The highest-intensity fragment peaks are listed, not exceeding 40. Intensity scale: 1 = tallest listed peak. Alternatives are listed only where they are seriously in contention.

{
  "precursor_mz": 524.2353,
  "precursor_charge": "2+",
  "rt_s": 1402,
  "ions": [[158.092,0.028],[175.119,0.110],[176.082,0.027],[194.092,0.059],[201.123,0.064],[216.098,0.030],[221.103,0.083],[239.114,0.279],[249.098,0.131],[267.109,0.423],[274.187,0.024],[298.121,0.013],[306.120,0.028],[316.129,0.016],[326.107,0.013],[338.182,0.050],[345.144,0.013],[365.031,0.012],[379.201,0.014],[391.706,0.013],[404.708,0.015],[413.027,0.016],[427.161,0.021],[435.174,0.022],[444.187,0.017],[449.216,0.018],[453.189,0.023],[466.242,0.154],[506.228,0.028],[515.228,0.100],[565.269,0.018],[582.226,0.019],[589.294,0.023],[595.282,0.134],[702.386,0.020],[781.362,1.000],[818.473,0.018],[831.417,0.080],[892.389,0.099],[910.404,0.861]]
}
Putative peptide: HEWEQYR (prob. 99%)
Modified residues: none
Molecular formula: C47H62N14O14
Calculated mass: 1046.4570 Da
Mass error: -0.9 ppm
Bond coverage: 6 of 6
Assignments:
- 158.09: y1-NH3
- 175.12: y1
- 239.11: a2
- 249.10: b2-H2O
- 267.11: b2
- 298.12: internal EW-H2O
- 316.13: internal EW
- 338.18: y2
- 435.17: b3-H2O
- 444.19: internal WEQ
- 449.22: y3-NH3
- 453.19: b3
- 466.24: y3
- 515.23: parent-H2O++
- 582.23: b4
- 595.28: y4
- 781.36: y5
- 892.39: y6-H2O
- 910.40: y6

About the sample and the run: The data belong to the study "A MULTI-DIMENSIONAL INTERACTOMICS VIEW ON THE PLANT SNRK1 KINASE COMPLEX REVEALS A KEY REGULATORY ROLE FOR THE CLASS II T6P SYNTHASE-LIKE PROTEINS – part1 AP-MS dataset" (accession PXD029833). Organism of origin: Arabidopsis thaliana. The study maps the protein interaction landscape of the plant SnRK1 kinase complex in Arabidopsis. This part holds affinity purification–mass spectrometry runs of GSrhino-tagged SnRK1 subunits and interactors, expressed in cell cultures or seedlings, with some experiments using DSP cross-linking or digitonin. Protease used: trypsin.